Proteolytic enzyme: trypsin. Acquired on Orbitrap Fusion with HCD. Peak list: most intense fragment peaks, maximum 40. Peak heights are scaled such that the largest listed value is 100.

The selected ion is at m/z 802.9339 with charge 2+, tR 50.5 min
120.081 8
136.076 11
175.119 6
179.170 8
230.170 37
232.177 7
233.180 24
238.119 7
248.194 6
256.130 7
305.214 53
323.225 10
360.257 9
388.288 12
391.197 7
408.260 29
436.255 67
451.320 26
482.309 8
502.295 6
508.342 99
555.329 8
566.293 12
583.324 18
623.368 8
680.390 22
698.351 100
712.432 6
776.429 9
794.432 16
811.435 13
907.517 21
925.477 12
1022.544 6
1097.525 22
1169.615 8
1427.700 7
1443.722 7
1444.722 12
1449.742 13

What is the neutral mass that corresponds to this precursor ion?
With 1.00728 as the proton mass, (m/z − 1.00728) × 2 = 1603.853 Da.

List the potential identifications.
[TMTpro]-MFDLNGDGK[TMTpro] - 99%

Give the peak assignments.
b(3) at 698.351, y(2) at 508.342, b(1) at 436.255, cleaved tag at 305.214, a(1) at 408.260, y(1) at 451.320, y(4) at 680.390, b(7) at 1097.525, y(6) at 907.517, b(2) at 583.324, y(5) at 794.432, b(4) at 811.435, b(5) at 925.477, y(5)-18 at 776.429, a(2) at 555.329, immonium F at 120.081, y(8) at 1169.615, y(3) at 623.368, y(7) at 1022.544

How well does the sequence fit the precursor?
A theoretical m/z of 802.9335 puts the error at +0.5 ppm.

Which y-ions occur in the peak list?
y1, y2, y3, y4, y5, y6, y7 and y8.